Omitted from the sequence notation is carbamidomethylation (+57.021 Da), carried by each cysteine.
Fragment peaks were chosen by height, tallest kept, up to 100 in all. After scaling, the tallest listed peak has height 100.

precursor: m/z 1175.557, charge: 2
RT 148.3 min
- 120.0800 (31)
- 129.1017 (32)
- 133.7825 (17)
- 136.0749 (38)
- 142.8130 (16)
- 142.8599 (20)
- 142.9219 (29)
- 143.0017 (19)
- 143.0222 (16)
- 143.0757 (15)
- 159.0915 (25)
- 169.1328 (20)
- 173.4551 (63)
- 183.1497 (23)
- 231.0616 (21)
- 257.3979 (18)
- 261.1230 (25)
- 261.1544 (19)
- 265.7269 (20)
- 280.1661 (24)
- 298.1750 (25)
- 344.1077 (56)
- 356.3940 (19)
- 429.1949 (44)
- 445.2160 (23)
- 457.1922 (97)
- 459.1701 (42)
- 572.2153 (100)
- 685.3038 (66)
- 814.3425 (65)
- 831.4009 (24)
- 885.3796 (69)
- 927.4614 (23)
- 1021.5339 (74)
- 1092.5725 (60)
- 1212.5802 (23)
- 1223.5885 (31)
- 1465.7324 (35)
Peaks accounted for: 129.10 = y1-H2O; 136.07 = Imm-Y; 231.06 = int(DD); 261.12 = int(PY); 261.15 = y2; 344.11 = b3; 429.19 = a4; 457.19 = b4; 459.17 = int(DDID); 572.22 = b5; 685.30 = b6; 814.34 = b7; 885.38 = b8; 1021.53 = y8; 1092.57 = y9; 1465.73 = y12
First choice: (+42.01)-ADDIDIEAMLEAPYKKDENK 90%
Molecular formula: C101H160N24O38S
Calculated monoisotopic mass: 2349.1046 Da
Bond coverage: 9 of 19
Protein match: RNA-binding protein 39 (RBM39, Q14498)
Location: 2-21
Protein's organism: Homo sapiens

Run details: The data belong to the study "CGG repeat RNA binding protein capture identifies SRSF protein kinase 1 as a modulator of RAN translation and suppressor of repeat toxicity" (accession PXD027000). Sample from Homo sapiens. Experimental condition: strain: HEK293T; material: cells; extract: FLAG pull-down of PP7-tagged RNA. Digestion of the proteins employed trypsin. The peptide ions were fragmented by HCD; the mass spectrometer was Orbitrap Fusion.